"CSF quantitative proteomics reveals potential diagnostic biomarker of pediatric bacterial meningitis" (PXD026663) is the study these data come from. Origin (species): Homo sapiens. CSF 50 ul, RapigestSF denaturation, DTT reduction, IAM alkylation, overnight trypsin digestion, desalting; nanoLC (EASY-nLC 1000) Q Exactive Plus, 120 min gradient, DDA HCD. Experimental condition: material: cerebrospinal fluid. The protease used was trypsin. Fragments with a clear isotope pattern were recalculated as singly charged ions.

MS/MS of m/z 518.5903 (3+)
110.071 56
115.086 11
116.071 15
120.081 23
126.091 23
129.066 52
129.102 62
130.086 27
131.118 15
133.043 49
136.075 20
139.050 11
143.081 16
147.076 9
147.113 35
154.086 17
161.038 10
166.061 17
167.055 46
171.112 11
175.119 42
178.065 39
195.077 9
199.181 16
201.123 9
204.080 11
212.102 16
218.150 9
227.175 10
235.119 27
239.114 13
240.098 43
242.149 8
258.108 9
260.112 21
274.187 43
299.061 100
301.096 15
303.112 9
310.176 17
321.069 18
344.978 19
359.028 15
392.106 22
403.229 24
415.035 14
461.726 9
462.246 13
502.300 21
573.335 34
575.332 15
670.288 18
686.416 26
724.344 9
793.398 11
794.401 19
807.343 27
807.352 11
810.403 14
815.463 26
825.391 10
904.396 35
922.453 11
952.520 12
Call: EQQDTHELAVEVR, firm, 99%
Elemental formula: C64H104N20O25 | Precursor mass error: +0.6 ppm | Explained intensity: 24% | From protein: Protocadherin Fat 2 (FAT2, Q9NYQ8) | Residues: 2031-2043 | Taxon: Homo sapiens | Neutral mass: 1552.749 Da
Annotation:
| m/z | ion |
|---|---|
| 175.12 | y1 |
| 274.19 | y2 |
| 403.23 | y3 |
| 502.30 | y4 |
| 573.34 | y5 |
| 686.42 | y6 |
| 815.46 | y7 |
| 952.52 | y8 |
| 258.11 | b2 |
| 240.10 | b2-H2O |
| 110.07 | imm H |